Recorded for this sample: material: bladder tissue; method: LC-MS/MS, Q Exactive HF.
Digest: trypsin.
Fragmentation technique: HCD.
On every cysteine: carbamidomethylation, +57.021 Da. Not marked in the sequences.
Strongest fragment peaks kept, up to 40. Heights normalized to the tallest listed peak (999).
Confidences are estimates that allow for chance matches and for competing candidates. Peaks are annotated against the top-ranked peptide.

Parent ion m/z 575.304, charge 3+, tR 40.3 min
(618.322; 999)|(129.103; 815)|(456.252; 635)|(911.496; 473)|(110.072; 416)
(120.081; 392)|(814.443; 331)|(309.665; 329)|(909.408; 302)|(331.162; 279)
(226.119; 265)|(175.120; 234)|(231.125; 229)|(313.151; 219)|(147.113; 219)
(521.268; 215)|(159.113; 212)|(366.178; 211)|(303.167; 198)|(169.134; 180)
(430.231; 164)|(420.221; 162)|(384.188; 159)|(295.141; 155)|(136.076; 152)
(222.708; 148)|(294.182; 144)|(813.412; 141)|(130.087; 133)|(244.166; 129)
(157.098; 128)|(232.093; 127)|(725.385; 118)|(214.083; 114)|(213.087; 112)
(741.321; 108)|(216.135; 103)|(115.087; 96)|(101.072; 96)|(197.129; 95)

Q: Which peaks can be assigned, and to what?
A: y1 +R (175.120); y4 +ASS (420.221); y5 +T (521.268); y6 +P (618.322); y6²⁺ (309.665); y8 +PV (814.443); y9 +P (911.496); y9²⁺ (456.252); b3 +SSG (232.093); b4 +V (331.162); b5 +V (430.231); b9 (813.412); b3-H2O (214.083); b4-H2O (313.151); a4 (303.167); internal GV-CO (129.103); internal GV (157.098); internal VP-CO (169.134); internal VP (197.129); internal PQ (226.119); internal PPV (294.182); internal PQSA (384.188); imm Q (101.072)

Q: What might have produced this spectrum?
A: SSGVVPQSAPPVPTASSR, probability 99%

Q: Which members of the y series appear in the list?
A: y1, y4, y5, y6, y8 and y9.

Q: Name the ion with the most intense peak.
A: Identity of m/z 618.322: y6 - the last 6 residues (PTASSR), charge 1+.

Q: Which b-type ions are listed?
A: b3, b4, b5 and b9.

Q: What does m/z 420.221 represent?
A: mz=420.221; ion=y4; description=the last 4 residues (ASSR), charge 1+